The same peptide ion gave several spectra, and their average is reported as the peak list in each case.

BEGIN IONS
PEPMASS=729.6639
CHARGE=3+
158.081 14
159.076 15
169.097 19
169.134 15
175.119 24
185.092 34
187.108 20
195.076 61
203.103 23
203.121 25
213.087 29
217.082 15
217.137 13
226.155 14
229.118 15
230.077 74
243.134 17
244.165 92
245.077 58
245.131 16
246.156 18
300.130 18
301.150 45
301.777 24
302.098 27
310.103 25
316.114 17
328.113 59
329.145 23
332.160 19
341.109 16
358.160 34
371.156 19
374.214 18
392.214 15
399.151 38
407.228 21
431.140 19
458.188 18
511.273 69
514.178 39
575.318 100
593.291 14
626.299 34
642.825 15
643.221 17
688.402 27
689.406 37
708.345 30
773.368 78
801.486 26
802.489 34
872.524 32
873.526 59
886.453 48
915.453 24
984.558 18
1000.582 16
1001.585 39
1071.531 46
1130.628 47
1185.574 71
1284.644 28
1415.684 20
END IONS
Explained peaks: 175.119 is y1 | 185.092 is a2 | 195.076 is b2-H2O | 213.087 is b2 | 246.156 is y2 | 300.130 is internal NGQ | 302.098 is internal DAD | 310.103 is b3-H2O | 316.114 is internal ADE | 328.113 is b3 | 358.160 is internal DEI | 371.156 is a4 | 374.214 is y3 | 399.151 is b4 | 431.140 is internal DADE | 511.273 is y4 | 514.178 is b5 | 593.291 is y10^2 | 626.299 is y5 | 642.825 is y11^2 | 643.221 is b6 | 773.368 is y6 | 886.453 is y7 | 1071.531 is y9 | 1185.574 is y10 | 1284.644 is y11
Candidate: E[Glu->pyro-Glu]TDADEIM[Oxidation]VNGQIFDHQAR
Match confidence: 99%
PTMs: cyclisation to pyroglutamate on E1 and oxidation on M8; Elemental formula: C91H139N27O34S; Theoretical neutral mass: 2185.9698 Da; Protein: Luciferase-like monooxygenase (yhbW, P0ADV5); Species: Escherichia coli

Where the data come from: The analysed material came from Escherichia coli. Which fragmentation method? HCD.